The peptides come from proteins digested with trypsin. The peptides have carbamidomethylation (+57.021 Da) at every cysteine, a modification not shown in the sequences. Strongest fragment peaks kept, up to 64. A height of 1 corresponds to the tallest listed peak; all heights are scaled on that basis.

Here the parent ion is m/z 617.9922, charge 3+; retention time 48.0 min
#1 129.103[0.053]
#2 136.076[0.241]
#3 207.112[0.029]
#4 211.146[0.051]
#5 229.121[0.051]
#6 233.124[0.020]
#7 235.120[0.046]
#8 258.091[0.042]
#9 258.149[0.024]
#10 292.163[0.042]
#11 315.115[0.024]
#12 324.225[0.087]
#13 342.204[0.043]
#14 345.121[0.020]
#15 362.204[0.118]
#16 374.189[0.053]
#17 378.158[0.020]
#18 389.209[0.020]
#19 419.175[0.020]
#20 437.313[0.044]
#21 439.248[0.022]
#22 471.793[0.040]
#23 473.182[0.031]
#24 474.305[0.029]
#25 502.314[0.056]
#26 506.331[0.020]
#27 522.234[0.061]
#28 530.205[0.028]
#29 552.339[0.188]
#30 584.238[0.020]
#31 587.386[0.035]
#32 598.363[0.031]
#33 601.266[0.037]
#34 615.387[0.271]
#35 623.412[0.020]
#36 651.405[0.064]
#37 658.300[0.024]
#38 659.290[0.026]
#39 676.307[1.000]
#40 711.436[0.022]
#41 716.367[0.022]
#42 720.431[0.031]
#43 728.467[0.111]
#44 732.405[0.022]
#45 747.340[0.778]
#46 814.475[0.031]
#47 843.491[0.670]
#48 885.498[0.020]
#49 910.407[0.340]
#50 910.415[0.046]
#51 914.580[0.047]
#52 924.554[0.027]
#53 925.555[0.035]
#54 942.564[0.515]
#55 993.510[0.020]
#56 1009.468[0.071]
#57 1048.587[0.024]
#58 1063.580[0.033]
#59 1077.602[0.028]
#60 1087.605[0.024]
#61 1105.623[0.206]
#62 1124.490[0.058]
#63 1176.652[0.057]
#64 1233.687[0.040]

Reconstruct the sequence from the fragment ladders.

Precursor m/z = 617.9922, charge = 3+, neutral mass = 1850.955 Da.

For the y series, read from the C-terminus and start from water plus a proton (19.018):
y? 362.204: +343.186 = a gap that this step does not resolve
y? 522.234: +160.030 = C(+57.02)
y? 676.307: +154.073 = possibly G + P (order not shown)
y? 747.340: +71.033 = A
y? 910.407: +163.067 = Y
y? 1009.468: +99.061 = V
y? 1124.490: +115.022 = D
Beyond the last y ion, up to the whole peptide (MH+): 727.47 = a gap that this step does not resolve

With a proton (1.007) as the starting point, the b ladder from the N-terminus reads:
b2 292.163: +291.156 = possibly K + Y (order not shown)
b3 389.209: +97.046 = P
b5 615.387: +226.178 = possibly L/I + L/I
b6 728.467: +113.080 = L/I
b7 843.491: +115.024 = D
b8 942.564: +99.073 = V
b9 1105.623: +163.059 = Y
b10 1176.652: +71.029 = A
b11 1233.687: +57.035 = G

Given the precursor mass, the b ion at 1233.687 and the y ion at 522.234 break bonds that are 97.05 apart: P

These singly charged ions give only part of the sequence: (291.156 Da)P(226.178 Da)LDVYAGPC(343.186 Da). L stands for leucine or isoleucine, which have the same mass.

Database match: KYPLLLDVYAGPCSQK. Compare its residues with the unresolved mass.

- KY: calculated 291.158, observed 291.156
- LL: calculated 226.168, observed 226.178
- SQK: calculated 343.186, observed 343.186
Peptide mass: 1850.960 Da (calculated).

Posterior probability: 0.99
Fragment assignments:
  676.307 y6
  747.340 y7
  843.491 b7
  942.564 b8
  910.407 y8
  615.387 b5
  136.076 imm Y
  1105.623 b9
  552.339 internal PLLLD
  362.204 y3
  728.467 b6
  324.225 internal PLL
  1009.468 y9
  651.405 internal PLLLDV
  522.234 y4
  1124.490 y10
  1176.652 b10
  502.314 b4
  129.103 y1-H2O
  374.189 y7++
  211.146 internal PL
  229.121 internal LD
  914.580 a8
  437.313 internal PLLL
  342.204 internal LLD
  292.163 b2
  258.091 internal PC
  471.793 b8++
  1233.687 b11
  601.266 y5-H2O
  925.555 b8-NH3
  587.386 a5
  473.182 internal PCSQ
  598.363 b5-NH3
  474.305 a4
  924.554 b8-H2O
  659.290 y6-NH3
  315.115 internal GPC
  658.300 y6-H2O
  1087.605 b9-H2O
  258.149 y2-NH3
  732.405 y13++
  711.436 b6-NH3
  345.121 internal PCS
  389.209 b3